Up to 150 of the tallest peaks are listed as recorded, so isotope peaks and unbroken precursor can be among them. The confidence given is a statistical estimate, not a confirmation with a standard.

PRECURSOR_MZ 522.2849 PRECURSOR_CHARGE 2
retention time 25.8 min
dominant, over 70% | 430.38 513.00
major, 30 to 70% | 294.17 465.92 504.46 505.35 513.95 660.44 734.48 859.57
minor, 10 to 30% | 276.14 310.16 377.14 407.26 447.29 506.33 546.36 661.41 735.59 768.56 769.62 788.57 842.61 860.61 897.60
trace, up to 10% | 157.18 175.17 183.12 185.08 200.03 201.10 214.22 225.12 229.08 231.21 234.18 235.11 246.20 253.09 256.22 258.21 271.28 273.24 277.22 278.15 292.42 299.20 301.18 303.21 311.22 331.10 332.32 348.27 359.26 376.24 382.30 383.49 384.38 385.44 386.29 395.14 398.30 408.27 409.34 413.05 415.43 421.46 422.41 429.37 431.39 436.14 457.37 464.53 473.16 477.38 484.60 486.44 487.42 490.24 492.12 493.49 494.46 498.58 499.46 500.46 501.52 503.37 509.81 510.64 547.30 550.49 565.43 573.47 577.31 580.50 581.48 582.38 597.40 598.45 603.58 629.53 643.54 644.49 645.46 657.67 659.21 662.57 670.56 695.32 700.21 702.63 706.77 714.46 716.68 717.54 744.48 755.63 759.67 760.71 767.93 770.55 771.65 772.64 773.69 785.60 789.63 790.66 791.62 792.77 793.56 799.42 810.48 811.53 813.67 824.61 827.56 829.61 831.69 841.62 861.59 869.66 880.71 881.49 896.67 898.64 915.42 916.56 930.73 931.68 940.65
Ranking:
- IAAQNVHYK (0.99)
PTMs: none; Formula: C47H74N14O13; Theoretical neutral mass: 1042.5560 Da; Share of listed intensity explained: 48%; Cleavages seen: 8 of 8; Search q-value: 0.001; From protein: Triosephosphate isomerase (tpiA, Q6MSF2); Location: 58-66; Precursor neutral mass: 1042.555 Da; Residues the ladder does not order: none
Annotated peaks:
- b3, 256.22
- y2, 310.16
- b4, 384.38
- y7++, 430.38
- y3, 447.29
- y8++, 465.92
- p-H2O++, 513.00
- y4, 546.36
- y4 iso1, 547.30
- b6, 597.40
- b6 iso1, 598.45
- y5, 660.44
- y5 iso1, 661.41
- b7, 734.48
- b7 iso1, 735.59
- y6, 788.57
- y6 iso1, 789.63
- y7, 859.57
- y7 iso1, 860.61
- b8, 897.60
- b8 iso1, 898.64
- y8, 930.73
- y8 iso1, 931.68

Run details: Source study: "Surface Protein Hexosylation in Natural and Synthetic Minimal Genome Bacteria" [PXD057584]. Species listed for the study: Mycoplasmoides genitalium G37 and Mycoplasma mycoides subsp. capri str. GM12. Sample conditions: strain: JCVI-Syn3A; material: membrane-enriched cell fraction; genotype: synthetic minimal genome; medium: SP4 medium with 3 mg/mL maltose; time: stationary phase; extract: trypsin/Lys-C digest, C18 cleanup. The protease used was trypsin. Instrument of acquisition: LTQ Orbitrap Velos Pro. MS2 resolution: low (0.5 m/z tolerance).